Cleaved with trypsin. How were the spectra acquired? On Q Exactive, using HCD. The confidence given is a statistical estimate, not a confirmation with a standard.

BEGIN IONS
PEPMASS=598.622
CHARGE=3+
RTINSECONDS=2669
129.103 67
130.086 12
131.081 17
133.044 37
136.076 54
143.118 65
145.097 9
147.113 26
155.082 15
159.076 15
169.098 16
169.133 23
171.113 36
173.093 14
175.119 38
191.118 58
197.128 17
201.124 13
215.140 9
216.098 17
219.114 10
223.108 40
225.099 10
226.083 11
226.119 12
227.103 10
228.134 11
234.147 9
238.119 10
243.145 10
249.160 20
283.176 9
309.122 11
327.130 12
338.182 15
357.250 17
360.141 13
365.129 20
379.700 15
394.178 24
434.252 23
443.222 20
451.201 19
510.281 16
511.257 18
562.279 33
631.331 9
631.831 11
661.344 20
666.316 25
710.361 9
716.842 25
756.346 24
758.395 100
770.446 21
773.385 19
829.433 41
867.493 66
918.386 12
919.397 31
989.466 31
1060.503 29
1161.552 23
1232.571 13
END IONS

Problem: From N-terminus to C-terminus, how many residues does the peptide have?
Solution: It contains 16 residues.

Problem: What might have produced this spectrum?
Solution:
* AFQNTATAC(cam)APVSHYR, 99%

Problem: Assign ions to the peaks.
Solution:
  133.044 C(cam) immonium
  136.076 Y immonium
  175.119 y1
  191.118 a2
  219.114 b2
  338.182 y2
  379.700 y6++
  562.279 y4
  661.344 y5
  758.395 y6
  829.433 y7
  989.466 y8
  1060.503 y9
  1161.552 y10
  1232.571 b12